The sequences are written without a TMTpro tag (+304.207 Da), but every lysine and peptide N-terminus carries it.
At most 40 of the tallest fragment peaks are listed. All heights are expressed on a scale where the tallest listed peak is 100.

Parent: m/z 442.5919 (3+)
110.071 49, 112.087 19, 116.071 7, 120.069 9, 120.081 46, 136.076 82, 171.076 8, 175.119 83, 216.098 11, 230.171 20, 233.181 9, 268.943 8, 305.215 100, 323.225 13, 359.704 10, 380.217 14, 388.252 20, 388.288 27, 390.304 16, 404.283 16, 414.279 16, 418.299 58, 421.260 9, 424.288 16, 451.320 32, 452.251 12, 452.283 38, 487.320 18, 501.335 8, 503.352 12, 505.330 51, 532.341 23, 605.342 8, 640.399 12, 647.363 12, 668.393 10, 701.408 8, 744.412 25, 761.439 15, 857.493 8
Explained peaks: 175.119 [y1 +R] | 761.439 [y6] | 452.251 [b1 +M(ox)] | 647.363 [y5-NH3] | 744.412 [y6-NH3] | 857.493 [y7-NH3] | 501.335 [b2-CH4SO] | 421.260 [precursor-CH4SO(3+)] | 112.087 [imm(R-NH3)] | 120.081 [imm(F)] | 305.215 [cleaved tag]
Peptide matches: {"M(ox)LPSFVRR": 0.90}
Modified residues: oxidation on M1
Elemental formula: C53[13C]7H101N15[15N]2O14S
Intensity explained: 35%
Backbone bonds with an ion: 3 of 7
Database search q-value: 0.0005
Protein match: Hexokinase-1 (HK1, P19367)
Organism: Homo sapiens
Residues the ladder does not order: P3-R7

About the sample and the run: The sample is from Homo sapiens. Sample details: strain: LNCaP; material: nuclear lysate. Protease for the digest: trypsin. For these measurements the instrument was Orbitrap Exploris 480 and fragmentation was done by HCD.